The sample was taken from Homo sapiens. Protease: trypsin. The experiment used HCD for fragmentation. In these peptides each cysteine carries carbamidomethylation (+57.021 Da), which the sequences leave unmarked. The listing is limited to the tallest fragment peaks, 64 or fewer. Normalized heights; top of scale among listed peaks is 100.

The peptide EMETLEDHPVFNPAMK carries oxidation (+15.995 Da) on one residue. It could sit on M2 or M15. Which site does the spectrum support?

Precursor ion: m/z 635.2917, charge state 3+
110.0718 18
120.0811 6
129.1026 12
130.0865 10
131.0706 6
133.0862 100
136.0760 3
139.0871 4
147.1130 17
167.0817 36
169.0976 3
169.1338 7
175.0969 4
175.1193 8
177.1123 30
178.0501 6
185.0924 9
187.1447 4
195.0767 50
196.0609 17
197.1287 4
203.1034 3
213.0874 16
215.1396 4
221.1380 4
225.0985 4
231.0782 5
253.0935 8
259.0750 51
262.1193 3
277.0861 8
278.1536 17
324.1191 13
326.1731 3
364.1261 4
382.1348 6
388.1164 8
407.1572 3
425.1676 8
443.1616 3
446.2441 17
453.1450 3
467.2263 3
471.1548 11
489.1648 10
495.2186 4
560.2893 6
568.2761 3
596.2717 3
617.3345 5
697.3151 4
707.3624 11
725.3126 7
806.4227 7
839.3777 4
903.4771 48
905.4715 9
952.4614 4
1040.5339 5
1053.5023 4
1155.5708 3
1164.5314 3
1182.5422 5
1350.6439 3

Answer: M2 (EM(+15.99)ETLEDHPVFNPAMK). Localization to M2 is in line with y2 at 278.1536, y4 at 446.2441 and y8 at 903.4771; localization to M15 is not.

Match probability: 0.99
Ions assigned:
110.0718,imm H
120.0811,imm F
129.1026,y1-H2O
130.0865,y1-NH3
147.1130,y1
175.0969,y3 2+
213.0874,b2-CH4SO
259.0750,b2-H2O
277.0861,b2
278.1536,y2
364.1261,internal-EDH-H2O
382.1348,internal-EDH
388.1164,b3-H2O
446.2441,y4
489.1648,b4-H2O
495.2186,internal-LEDH
560.2893,y5
707.3624,y6
806.4227,y7
903.4771,y8
1040.5339,y9
1155.5708,y10